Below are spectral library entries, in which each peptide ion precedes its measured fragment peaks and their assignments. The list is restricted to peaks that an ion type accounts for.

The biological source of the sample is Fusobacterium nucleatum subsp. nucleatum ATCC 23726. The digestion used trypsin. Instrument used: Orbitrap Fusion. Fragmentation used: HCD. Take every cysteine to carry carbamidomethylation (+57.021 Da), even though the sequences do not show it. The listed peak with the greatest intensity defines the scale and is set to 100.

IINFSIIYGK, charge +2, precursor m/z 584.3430
120.08	67	immonium F
129.10	24	y1-H2O
130.09	14	y1-NH3
136.08	44	immonium Y
147.11	31	y1
186.12	4	y2-H2O
199.18	100	a2
204.13	22	y2
227.18	27	b2
314.21	7	internal SII
331.14	34	internal NFS-H2O
341.22	8	b3
349.15	9	internal NFS
367.20	46	y3
375.20	4	internal INF
462.24	8	internal INFS
480.28	25	y4
557.31	5	b5-H2O
575.32	8	b5
593.37	7	y5
680.40	16	y6
827.47	11	y7
941.51	22	y8
1054.59	4	y9
Reliability: confident, 99%

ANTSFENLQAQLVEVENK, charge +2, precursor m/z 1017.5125
169.06	21	b2-NH3
186.09	50	b2
198.09	10	internal NT-H2O
200.10	20	internal QA
200.14	16	internal NL-CO
201.12	34	internal VE-CO
207.11	16	internal SF-CO
213.16	15	internal LV
216.10	28	internal NT
226.08	16	internal EN-H2O
228.13	23	internal NL
229.12	43	internal VE
235.11	21	internal SF
242.15	25	internal LQ
244.09	25	internal EN
244.13	16	y2-NH3
261.16	90	y2
269.13	21	b3-H2O
277.12	28	internal FE
287.14	26	b3
313.19	22	internal LQA
328.16	25	internal QAQ
328.19	10	internal VEV
341.22	10	internal QLV
342.20	15	internal LVE
356.16	35	b4-H2O
372.19	77	y3-H2O
390.20	55	y3
391.16	18	internal FEN
412.26	12	internal AQLV
427.23	16	internal NLQA
441.25	18	internal LQAQ
489.27	86	y4
503.22	18	b5-H2O
600.30	27	y5-H2O
618.31	100	y5
632.27	12	b6-H2O
633.26	12	b6-NH3
650.28	12	b6
717.38	71	y6
747.30	15	b7-NH3
830.46	47	y7
860.38	16	b8-NH3
877.41	14	b8
941.50	25	y8-NH3
958.52	29	y8
1012.53	11	y9-NH3
1029.56	75	y9
1140.59	32	y10-NH3
1157.62	56	y10
1270.70	30	y11
1367.72	11	y12-NH3
1384.74	33	y12
1513.79	14	y13
Reliability: confident, 99%

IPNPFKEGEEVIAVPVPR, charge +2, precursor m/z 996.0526
169.13	4	internal VP-CO
171.11	4	internal AV
175.12	9	y1
183.15	14	a2
184.11	6	internal PN-CO
197.13	6	internal VP
211.14	16	b2
212.10	44	internal PN
217.13	17	internal PF-CO
240.13	4	internal KE-H2O
245.13	15	internal PF
255.15	21	y2-NH3
258.15	4	internal KE
272.17	19	y2
276.17	8	internal FK
307.18	8	b3-H2O
308.16	3	b3-NH3
309.16	7	internal PNP
325.19	19	b3
359.17	9	internal NPF
373.22	24	internal PFK
405.21	3	b4-NH3
422.24	5	b4
451.27	4	y4-NH3
456.22	9	internal PNPF
468.29	82	y4
502.27	12	internal PFKE
541.31	11	a5
567.36	20	y5
569.31	5	b5
584.32	7	internal PNPFK
638.40	32	y6
688.33	4	internal PFKEGE
697.40	8	b6
711.90	19	y13^2
713.36	5	internal PNPFKE
751.48	29	y7
785.43	6	y14^2
808.44	8	b7-H2O
826.45	5	b7
833.96	49	y15^2
850.55	27	y8
882.48	4	y16-NH3^2
890.99	8	y16^2
939.51	24	y17^2
979.60	30	y9
987.05	4	precursor-H2O^2
987.55	9	precursor-NH3^2
1108.64	17	y10
1141.55	4	b10
1165.66	100	y11
1240.62	6	b11
1276.69	13	y12-H2O
1294.70	98	y12
1422.80	43	y13
1523.81	5	b14
1569.87	20	y14
1666.92	43	y15
1763.94	4	y16-NH3
1780.96	20	y16
Reliability: confident, 99%

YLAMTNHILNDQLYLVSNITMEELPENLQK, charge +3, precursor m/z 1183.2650
197.13	4	internal IT-H2O
199.11	4	internal PE-CO
200.14	3	internal LN-CO
202.08	8	internal SN
213.16	5	internal LV
215.14	5	internal IT
227.10	11	internal PE
228.13	8	internal LN
230.08	3	internal ND
233.10	3	internal MT
242.15	7	internal QL
244.09	5	internal DQ
249.16	22	a2
257.16	5	y2-H2O
258.15	8	y2-NH3
259.09	3	internal EE
275.17	7	y2
277.16	27	b2
283.14	3	internal VSN-H2O
301.15	3	internal VSN
315.17	6	internal SNI
341.15	24	internal PEN
348.19	10	b3
357.18	6	internal DQL
358.14	6	internal NDQ
388.26	8	y3
390.13	4	internal MEE
414.24	4	internal LVSN
454.23	15	internal LPEN
471.22	4	internal LNDQ
485.27	5	y4-NH3
491.18	5	internal TMEE
502.30	15	y4
582.29	11	internal PENLQ
631.34	3	y5
643.82	8	b11^2
699.34	4	b12-NH3^2
699.83	4	b12-NH3^2 M+1
707.84	21	b12^2
708.35	23	b12^2 M+1
710.38	4	y6-H2O
711.37	14	y6-NH3
728.40	100	y6
755.88	5	b13-NH3^2
764.39	18	b13^2
803.39	4	a7
831.38	11	b7
837.41	4	b14-NH3^2
841.48	19	y7
845.92	6	b14^2
846.42	8	b14^2 M+1
916.48	4	a8
944.47	12	b8
970.52	9	y8
1057.55	15	b9
1081.56	4	y9-H2O
1099.57	12	y9
1171.59	5	b10
1230.61	9	y10
1286.62	10	b11
1331.65	24	y11
1414.68	14	b12
1499.77	3	a13
1510.75	3	b13-NH3
1527.77	14	b13
1528.77	14	b13 M+1
1558.79	3	y13
1645.82	4	y14
1646.81	5	y14 M+1
1690.84	5	b14
1691.83	7	b14 M+1
Reliability: confident, 99%

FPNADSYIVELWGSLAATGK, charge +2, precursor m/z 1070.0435
159.09	29	immonium W
183.11	9	internal SL-H2O
184.11	8	internal PN-CO
186.09	11	internal NA
186.12	8	y2-H2O
201.12	9	internal SL
204.13	40	y2
212.10	51	internal PN
217.13	29	a2
229.12	10	internal VE
243.13	11	internal EL
245.13	28	b2
283.14	52	internal PNA
305.18	60	y3
313.13	11	internal WGS-H2O
324.19	10	internal IVE-H2O
329.18	9	internal GSLA
331.14	8	internal WGS
342.20	14	internal IVE
348.12	7	internal DSY-H2O
357.21	14	internal LAAT
358.21	11	y4-H2O
359.17	25	b3
364.19	8	internal SYI
366.13	8	internal DSY
376.22	53	y4
398.17	100	internal PNAD
402.21	14	a4
429.24	9	y5-H2O
430.21	20	b4
447.26	57	y5
479.22	9	internal DSYI
485.20	20	internal PNADS
545.24	32	b5
560.34	24	y6
614.26	9	b6-H2O
632.27	8	b6
647.37	22	y7
648.27	27	internal PNADSY
686.38	7	y8-H2O
704.40	65	y8
767.34	19	a7
777.32	10	b7-H2O
778.31	7	b7-NH3
795.33	16	b7
872.47	7	y9-H2O
880.42	10	a8
890.48	52	y9
908.42	16	b8
1003.56	26	y10
1007.49	10	b9
1114.59	10	y11-H2O
1132.61	54	y11
1136.53	17	b10
1231.67	35	y12
1249.61	14	b11
1344.76	18	y13
1507.82	7	y14
Reliability: confident, 99%